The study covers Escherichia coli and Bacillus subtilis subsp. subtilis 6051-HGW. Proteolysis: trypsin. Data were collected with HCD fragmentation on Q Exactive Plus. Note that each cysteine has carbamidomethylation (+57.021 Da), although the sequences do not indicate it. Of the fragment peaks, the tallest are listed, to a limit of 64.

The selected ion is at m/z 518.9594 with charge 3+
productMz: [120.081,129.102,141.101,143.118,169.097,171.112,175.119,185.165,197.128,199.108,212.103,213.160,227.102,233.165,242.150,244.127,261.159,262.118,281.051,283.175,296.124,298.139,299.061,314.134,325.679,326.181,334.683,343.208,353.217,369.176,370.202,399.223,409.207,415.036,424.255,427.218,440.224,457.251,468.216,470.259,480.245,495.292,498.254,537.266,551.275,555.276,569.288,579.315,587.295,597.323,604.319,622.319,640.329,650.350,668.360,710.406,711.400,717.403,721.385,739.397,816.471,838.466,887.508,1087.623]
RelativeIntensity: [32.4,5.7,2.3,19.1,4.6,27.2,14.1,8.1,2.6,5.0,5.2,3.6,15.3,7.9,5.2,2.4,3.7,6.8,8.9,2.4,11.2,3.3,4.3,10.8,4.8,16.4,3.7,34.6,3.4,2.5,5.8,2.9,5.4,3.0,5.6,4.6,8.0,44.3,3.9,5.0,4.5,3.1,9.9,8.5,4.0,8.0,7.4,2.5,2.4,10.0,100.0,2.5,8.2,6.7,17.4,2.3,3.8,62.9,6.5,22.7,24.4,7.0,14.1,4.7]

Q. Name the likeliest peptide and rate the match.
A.
1. VAAPESLAVLFNPAR: 0.99

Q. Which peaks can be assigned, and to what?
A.
ion	m/z
y1	175.12
y3	343.21
y4	457.25
y5	604.32
y6	717.40
y7	816.47
y8	887.51
y10	1087.62
b2	171.11
b3	242.15
b6	555.28
b7	668.36
b8	739.40
b9	838.47
y3-17	326.18
y4-17	440.22
y5-17	587.30
b6-18	537.27
b7-18	650.35
b8-18	721.39
a2	143.12
a8	711.40
AP-28 internal	141.10
AP internal	169.10
VL-28 internal	185.17
PE-28 internal	199.11
NP internal	212.10
VL internal	213.16
PE internal	227.10
LF-28 internal	233.17
LF internal	261.16
FN internal	262.12
PES-18 internal	296.12
APE internal	298.14
PES internal	314.13
AAPE internal	369.18
PESL internal	427.22
PESLA internal	498.25
PESLAV internal	597.32
imm F	120.08

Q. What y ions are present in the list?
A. y1, y3, y4, y5, y6, y7, y8 and y10.

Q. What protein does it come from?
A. Uncharacterized protein YncE (yncE, Q8X9X2, Escherichia coli), residues 269 to 283.

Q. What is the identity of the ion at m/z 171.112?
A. m/z 171.112, ion b2, the first 2 residues (VA), charge 1+.

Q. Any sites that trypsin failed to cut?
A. No.